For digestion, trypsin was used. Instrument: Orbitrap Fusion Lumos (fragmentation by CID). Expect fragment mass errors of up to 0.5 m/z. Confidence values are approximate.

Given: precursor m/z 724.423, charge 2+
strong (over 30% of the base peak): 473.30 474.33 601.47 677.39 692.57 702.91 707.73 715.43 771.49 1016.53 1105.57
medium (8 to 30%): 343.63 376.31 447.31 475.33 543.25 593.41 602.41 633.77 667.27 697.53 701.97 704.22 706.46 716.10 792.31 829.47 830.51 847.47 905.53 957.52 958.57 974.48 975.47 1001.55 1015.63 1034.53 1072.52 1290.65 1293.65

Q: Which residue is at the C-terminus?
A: K (lysine).

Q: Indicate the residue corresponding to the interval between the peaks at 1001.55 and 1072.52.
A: Here the gap is 70.97, a match for alanine (A) with its residue mass of 71.04.

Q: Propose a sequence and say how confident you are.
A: [TMT6plex]-IAELDTEAK[TMT6plex] (99%)

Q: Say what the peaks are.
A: 376.31 -> y1; 447.31 -> y2; 543.25 -> b3; 677.39 -> y4; 715.43 -> precursor-18^2+; 771.49 -> b5; 792.31 -> y5; 905.53 -> y6; 1001.55 -> b7; 1034.53 -> y7; 1072.52 -> b8; 1105.57 -> y8

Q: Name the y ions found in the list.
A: y1, y2, y4, y5, y6, y7 and y8.

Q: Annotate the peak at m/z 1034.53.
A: The peak at m/z 1034.53 comes from y7, that is, the last 7 residues (ELDTEAK), charge 1+.